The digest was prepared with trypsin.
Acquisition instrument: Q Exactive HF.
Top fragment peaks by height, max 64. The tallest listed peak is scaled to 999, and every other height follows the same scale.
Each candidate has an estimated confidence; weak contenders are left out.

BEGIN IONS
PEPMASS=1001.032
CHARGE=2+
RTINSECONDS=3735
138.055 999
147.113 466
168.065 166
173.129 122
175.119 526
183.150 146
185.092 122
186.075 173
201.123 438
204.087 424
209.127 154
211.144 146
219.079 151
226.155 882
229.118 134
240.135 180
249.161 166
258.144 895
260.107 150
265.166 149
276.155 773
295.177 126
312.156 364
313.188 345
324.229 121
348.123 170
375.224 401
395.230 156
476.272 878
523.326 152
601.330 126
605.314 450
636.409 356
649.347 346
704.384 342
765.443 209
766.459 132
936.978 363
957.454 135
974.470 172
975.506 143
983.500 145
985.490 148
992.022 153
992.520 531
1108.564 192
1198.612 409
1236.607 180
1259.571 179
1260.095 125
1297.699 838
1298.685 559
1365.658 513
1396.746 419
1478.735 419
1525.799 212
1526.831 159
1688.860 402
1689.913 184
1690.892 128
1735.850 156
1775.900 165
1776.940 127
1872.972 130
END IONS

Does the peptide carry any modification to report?
No modifications to list.

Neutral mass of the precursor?
It comes to 2000.049 Da, via (m/z − 1.00728) × 2.

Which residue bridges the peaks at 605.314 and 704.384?
Between the peaks lies a gap of 99.070, matching valine (V), for which the residue mass is 99.068.

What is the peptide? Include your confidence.
KPSPILEQSSMVVETVEK - firm, 99%

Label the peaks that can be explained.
{"147.113": "y1", "173.129": "int(TV-CO)", "183.150": "int(PI-CO)", "185.092": "int(PS)", "201.123": "int(TV)", "209.127": "b2-NH3", "211.144": "int(PI)", "219.079": "int(SM)", "226.155": "b2", "229.118": "int(VE)", "258.144": "y2-H2O", "276.155": "y2", "295.177": "b3-H2O", "313.188": "b3", "324.229": "int(PIL)", "375.224": "y3", "395.230": "int(PSPI)", "476.272": "y4", "523.326": "b5", "605.314": "y5", "636.409": "b6", "649.347": "b12^2", "704.384": "y6", "765.443": "b7", "936.978": "y17^2", "992.022": "precursor-H2O^2", "992.520": "precursor-NH3^2", "1108.564": "y10", "1198.612": "b11", "1236.607": "y11", "1297.699": "b12", "1365.658": "y12", "1396.746": "b13", "1478.735": "y13", "1525.799": "b14", "1688.860": "y15", "1775.900": "y16", "1872.972": "y17"}

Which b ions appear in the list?
b2, b3, b5, b6, b7, b11, b12, b13 and b14.

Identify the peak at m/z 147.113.
Ion: y1. m/z: 147.113. Corresponds to the last residue (K), charge 1+.